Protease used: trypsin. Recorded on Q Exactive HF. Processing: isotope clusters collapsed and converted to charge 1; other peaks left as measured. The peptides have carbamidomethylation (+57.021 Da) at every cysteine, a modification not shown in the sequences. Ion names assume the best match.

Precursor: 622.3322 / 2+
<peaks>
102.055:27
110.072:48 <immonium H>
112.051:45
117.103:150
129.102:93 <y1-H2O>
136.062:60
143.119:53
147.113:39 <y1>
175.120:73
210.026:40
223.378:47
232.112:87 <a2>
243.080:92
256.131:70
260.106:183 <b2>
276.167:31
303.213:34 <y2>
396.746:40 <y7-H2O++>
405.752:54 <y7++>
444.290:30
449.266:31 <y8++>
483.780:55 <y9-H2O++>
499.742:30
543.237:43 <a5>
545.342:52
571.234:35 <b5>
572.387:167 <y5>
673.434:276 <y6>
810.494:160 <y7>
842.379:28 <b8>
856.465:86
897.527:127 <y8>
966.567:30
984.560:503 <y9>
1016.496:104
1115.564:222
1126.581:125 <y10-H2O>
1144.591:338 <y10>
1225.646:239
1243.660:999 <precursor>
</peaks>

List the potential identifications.
VCSSHTGLVRK [99%]